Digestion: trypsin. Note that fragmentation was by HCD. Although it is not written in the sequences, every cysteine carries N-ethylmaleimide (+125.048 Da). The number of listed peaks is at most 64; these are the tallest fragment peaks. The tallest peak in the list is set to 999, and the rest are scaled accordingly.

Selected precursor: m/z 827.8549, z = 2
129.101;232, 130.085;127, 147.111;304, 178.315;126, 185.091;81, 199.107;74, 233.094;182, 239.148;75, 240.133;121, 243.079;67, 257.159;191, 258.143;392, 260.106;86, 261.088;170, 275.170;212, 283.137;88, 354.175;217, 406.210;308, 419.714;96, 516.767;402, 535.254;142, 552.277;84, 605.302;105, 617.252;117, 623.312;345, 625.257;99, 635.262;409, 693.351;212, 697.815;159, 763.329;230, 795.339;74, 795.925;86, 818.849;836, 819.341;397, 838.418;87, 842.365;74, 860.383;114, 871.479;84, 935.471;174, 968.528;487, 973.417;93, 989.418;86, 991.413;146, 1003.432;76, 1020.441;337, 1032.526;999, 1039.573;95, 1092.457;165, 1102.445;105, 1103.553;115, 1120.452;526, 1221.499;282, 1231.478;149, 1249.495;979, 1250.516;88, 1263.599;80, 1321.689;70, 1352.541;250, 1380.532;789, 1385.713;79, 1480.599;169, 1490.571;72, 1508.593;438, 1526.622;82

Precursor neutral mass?
1653.695 Da, i.e. (m/z − 1.00728) × 2.

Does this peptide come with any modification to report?
Modifications to report: none.

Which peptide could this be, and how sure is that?
EMMSRPGAMEEMQK
Match probability: 99%

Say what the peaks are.
147.111 y1, 275.170 y2, 406.210 y3, 535.254 y4, 795.339 y6, 1020.441 y9, 1263.599 y11, 697.815 y12++, 763.329 y13++, 261.088 b2, 635.262 b5, 860.383 b8, 991.413 b9, 1120.452 b10, 1249.495 b11, 625.257 b11++, 1380.532 b12, 1508.593 b13, 129.101 y1-H2O, 130.085 y1-NH3, 257.159 y2-H2O, 258.143 y2-NH3, 1003.432 y9-NH3, 243.079 b2-H2O, 617.252 b5-H2O, 842.365 b8-H2O, 973.417 b9-H2O, 1102.445 b10-H2O, 1231.478 b11-H2O, 1490.571 b13-H2O, 233.094 a2, 1092.457 a10, 1221.499 a11, 1352.541 a12, 1480.599 a13, 818.849 prec-H2O++, 819.341 prec-NH3++, 260.106 internal MQ

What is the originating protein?
signal-recognition-particle GTPase (FGENESH: predicted gene_3.628, A0A0K3CGN9, Rhodotorula toruloides), residues 566 to 579 (other genes whose proteins hold it: 2).

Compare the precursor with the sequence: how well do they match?
The calculated m/z comes out at 827.8564, for an error of -1.8 ppm.